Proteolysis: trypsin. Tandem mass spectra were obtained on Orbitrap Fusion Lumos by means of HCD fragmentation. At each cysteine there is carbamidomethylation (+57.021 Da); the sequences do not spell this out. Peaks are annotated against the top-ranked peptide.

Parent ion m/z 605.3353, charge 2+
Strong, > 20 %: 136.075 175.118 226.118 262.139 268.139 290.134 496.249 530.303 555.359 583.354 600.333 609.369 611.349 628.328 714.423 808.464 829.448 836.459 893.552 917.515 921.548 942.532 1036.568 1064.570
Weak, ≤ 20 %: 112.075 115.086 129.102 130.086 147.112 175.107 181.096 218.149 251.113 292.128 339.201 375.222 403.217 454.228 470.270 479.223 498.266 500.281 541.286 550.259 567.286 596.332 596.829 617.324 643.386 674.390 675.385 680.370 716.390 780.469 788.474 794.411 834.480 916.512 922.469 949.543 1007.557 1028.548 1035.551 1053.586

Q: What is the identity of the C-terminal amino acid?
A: Residue: arginine (R).

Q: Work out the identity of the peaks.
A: [(175.118, "y1"), (530.303, "y4"), (643.386, "y5"), (714.423, "y6"), (829.448, "y7"), (942.532, "y8"), (268.139, "b2"), (496.249, "b4"), (567.286, "b5"), (680.370, "b6"), (794.411, "b7"), (922.469, "b8"), (1035.551, "b9"), (251.113, "b2-NH3"), (479.223, "b4-NH3"), (550.259, "b5-NH3"), (1007.557, "a9"), (596.332, "p-H2O++")]

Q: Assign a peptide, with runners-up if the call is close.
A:
* [-17.0265]-QRLDAINQLR | 99%

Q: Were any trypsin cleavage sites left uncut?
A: Missed after R2; count 1.

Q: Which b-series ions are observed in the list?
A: b2, b4, b5, b6, b7, b8 and b9.

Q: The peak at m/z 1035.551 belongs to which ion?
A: At m/z 1035.551: b9, corresponding to the first 9 residues (QRLDAINQL), charge 1+.

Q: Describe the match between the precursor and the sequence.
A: Theoretical m/z = 605.3386, thus error = -5.4 ppm.